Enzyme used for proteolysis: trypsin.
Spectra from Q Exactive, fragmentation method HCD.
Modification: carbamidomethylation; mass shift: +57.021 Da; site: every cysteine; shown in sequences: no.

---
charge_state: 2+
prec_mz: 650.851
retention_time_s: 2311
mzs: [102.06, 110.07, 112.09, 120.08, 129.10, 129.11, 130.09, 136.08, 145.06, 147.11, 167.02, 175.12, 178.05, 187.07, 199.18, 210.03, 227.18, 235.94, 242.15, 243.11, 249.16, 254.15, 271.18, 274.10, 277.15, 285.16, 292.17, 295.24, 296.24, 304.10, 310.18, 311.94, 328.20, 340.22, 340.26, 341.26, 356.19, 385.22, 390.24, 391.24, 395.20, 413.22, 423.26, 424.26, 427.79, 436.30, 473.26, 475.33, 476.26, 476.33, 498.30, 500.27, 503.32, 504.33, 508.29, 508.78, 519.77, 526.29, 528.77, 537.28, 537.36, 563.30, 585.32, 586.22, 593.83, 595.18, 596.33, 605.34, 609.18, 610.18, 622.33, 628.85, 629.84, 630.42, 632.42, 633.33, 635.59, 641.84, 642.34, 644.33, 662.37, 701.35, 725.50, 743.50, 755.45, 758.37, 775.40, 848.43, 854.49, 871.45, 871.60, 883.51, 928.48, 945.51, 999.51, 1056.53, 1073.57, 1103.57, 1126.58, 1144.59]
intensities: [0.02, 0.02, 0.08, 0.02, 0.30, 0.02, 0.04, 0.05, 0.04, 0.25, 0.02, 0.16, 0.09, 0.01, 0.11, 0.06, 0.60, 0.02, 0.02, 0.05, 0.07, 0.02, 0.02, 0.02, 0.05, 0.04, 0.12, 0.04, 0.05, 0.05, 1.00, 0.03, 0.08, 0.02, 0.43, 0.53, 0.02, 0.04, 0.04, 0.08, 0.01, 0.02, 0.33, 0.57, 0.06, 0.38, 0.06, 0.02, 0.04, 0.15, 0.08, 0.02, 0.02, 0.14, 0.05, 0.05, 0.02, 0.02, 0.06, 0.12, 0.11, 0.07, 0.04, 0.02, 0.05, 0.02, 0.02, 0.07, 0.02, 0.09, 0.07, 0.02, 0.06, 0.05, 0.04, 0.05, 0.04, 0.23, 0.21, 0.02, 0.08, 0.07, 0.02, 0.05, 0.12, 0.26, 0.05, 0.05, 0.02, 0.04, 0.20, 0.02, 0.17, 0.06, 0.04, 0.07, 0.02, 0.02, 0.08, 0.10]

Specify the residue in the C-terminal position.
R, that is, arginine.

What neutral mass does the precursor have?
Evaluating 2 × (m/z − 1.00728) gives 1299.687 Da.

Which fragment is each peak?
  175.12 y1 +R
  775.40 y7
  945.51 y9 +GL
  473.26 y9(2+)
  508.78 y10(2+) +A
  1073.57 y11 +G
  593.83 y12(2+) +I
  285.16 b4
  356.19 b5 +A
  413.22 b6 +G
  526.29 b7 +L
  1126.58 b13
  644.33 y5-NH3
  701.35 y6-NH3
  758.37 y7-NH3
  871.45 y8-NH3
  928.48 y9-NH3
  999.51 y10-NH3
  500.27 y10-NH3(2+)
  1056.53 y11-NH3
  528.77 y11-NH3(2+)
  585.32 y12-NH3(2+)
  395.20 b6-H2O
  508.29 b7-H2O
  328.20 a5
  385.22 a6
  498.30 a7
  641.84 p-H2O(2+)
  642.34 p-NH3(2+)
  242.15 int. IGA
  112.09 imm R-NH3
  129.11 imm R

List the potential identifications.
GGIGAGLGGGLCRR
Confidence: confident
Alternatives: none

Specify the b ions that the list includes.
b4, b5, b6, b7 and b13.

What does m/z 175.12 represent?
The ion y1 accounts for m/z 175.12: the last residue (R), charge 1+.

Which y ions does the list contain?
y1, y7, y9, y10, y11 and y12.